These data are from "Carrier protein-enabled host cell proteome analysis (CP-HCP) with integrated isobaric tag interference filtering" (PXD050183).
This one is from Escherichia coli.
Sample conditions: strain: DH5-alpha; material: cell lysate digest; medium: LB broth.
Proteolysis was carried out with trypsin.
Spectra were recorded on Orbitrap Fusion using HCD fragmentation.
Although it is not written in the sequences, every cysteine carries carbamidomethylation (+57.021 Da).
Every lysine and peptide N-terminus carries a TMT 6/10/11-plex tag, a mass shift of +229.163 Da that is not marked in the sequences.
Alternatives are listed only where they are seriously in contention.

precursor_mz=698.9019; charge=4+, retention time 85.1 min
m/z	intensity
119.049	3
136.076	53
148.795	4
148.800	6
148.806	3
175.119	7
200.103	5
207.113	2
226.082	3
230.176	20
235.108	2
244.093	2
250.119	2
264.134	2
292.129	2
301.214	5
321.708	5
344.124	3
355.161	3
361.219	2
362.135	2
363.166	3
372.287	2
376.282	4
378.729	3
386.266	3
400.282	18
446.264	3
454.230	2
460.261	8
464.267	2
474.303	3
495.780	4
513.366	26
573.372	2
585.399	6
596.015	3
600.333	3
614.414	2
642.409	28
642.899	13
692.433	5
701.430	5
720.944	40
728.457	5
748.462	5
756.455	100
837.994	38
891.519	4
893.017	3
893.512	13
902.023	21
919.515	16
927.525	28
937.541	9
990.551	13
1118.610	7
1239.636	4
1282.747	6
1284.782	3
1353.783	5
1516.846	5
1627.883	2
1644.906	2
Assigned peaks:
136.076,imm. Y
175.119,y1
200.103,int AQ
207.113,int YA-CO
226.082,int EN-H2O
235.108,int YA
244.093,int EN
264.134,int QY-CO
292.129,int QY
355.161,int PEQ
361.219,y3
363.166,int YAQ
372.287,a2
400.282,b2
454.230,int PEQV
464.267,y8++
474.303,y4
513.366,b3
573.372,y5
585.399,int AGVK
614.414,a4
642.409,b4
642.899,y9++
692.433,y10++
701.430,y6
720.944,y11++
728.457,a5
756.455,b5
837.994,y13++
891.519,a6
893.017,y14-H2O++
893.512,y14-NH3++
902.023,y14++
919.515,b6
927.525,y8
937.541,y15++
990.551,b7
1118.610,b8
1284.782,y9
Proposed peptide: AVIENYAQYAGVKPEQVLVSR, 0.99
Modified residues: only the fixed ones
Formula: C121[13C]8H208N30[15N]2O36
Mass error: +5.3 ppm
Intensity explained: 82%
Species: Escherichia coli
Neutral mass: 2791.578 Da
Order not fixed by the main ion series: A1-V2, Y9-A10, P14-E15, V19-S20